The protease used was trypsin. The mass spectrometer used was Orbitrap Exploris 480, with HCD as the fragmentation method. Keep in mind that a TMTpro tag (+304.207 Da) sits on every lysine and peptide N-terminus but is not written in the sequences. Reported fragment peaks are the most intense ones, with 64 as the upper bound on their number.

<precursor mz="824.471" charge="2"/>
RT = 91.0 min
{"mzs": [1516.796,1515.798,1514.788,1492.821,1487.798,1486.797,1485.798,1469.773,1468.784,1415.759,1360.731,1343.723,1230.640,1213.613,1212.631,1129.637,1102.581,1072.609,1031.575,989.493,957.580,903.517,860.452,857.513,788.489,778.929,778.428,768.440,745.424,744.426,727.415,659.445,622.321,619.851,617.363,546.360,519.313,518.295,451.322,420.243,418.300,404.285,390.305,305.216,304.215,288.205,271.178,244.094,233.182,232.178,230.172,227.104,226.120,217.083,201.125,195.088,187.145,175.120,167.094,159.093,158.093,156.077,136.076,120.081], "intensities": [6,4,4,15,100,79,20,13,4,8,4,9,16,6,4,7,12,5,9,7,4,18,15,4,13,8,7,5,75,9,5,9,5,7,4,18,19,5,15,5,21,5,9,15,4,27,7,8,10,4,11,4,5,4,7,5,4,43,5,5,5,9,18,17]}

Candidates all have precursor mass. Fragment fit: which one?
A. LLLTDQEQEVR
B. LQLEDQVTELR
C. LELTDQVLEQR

B fits best. Series b and y, matched ions: 3 for A, 16 for B and 3 for C.

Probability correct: 99%
Marked peaks:
y1: 175.120
y2: 288.205
y4: 518.295
y5: 617.363
y6: 745.424
y7: 860.452
y8: 989.493
y9: 1102.581
y10: 1230.640
b1: 418.300
b2: 546.360
b3: 659.445
b4: 788.489
b5: 903.517
b6: 1031.575
b9: 1360.731
y1-NH3: 158.093
y2-NH3: 271.178
y6-H2O: 727.415
y10-H2O: 1212.631
y10-NH3: 1213.613
a1: 390.305
int. VT: 201.125
int. DQ: 244.094
cleaved tag: 305.216